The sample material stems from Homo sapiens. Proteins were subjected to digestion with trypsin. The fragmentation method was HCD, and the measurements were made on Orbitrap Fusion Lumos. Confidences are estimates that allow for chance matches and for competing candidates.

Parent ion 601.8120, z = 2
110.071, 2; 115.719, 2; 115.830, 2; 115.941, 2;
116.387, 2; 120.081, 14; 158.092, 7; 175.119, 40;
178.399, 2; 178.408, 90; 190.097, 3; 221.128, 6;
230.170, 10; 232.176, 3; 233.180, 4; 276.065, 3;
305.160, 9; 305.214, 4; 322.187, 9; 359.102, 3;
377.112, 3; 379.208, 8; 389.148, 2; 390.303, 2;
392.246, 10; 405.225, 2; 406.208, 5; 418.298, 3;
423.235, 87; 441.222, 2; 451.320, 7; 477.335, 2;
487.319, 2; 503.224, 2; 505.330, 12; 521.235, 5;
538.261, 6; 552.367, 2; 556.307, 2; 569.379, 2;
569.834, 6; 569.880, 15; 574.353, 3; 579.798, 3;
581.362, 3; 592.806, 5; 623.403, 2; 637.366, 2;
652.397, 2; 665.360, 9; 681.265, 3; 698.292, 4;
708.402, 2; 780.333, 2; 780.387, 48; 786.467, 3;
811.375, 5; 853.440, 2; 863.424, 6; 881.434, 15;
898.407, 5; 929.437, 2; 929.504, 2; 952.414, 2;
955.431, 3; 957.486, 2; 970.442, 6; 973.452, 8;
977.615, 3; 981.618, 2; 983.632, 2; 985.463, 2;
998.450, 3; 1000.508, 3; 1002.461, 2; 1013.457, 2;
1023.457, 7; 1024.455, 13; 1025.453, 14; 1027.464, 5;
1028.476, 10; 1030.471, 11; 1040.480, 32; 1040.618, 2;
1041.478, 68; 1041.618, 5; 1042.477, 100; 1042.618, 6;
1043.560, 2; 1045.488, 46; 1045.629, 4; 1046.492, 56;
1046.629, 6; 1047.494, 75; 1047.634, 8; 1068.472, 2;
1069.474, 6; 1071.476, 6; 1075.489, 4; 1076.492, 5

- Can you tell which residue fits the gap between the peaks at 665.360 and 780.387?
  Here the gap is 115.027, a match for aspartate (D) with its residue mass of 115.027.

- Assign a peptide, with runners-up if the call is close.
  [TMTpro]-SLC[Carbamidomethyl]DTFR, 99%

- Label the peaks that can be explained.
  Imm-F 120.081 | y_1-NH3 158.092 | y_1 175.119 | y_2-NH3 305.160 | intact tag 305.214 | y_2 322.187 | C[Carbamidomethyl]DT-H2O internal 359.102 | C[Carbamidomethyl]DT internal 377.112 | LC[Carbamidomethyl]D internal 389.148 | b_1 392.246 | y_3-H2O 405.225 | y_3-NH3 406.208 | y_3 423.235 | a_2 477.335 | b_2-H2O 487.319 | b_2 505.330 | y_4-NH3 521.235 | y_4 538.261 | prec-H2O^2+ 592.806 | a_3 637.366 | b_3 665.360 | y_5-NH3 681.265 | y_5 698.292 | b_4 780.387 | y_6 811.375 | a_5 853.440 | b_5-H2O 863.424 | b_5 881.434

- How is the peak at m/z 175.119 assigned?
  m/z 175.119 is y_1: the last residue (R), charge 1+.

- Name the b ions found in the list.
  b1, b2, b3, b4 and b5.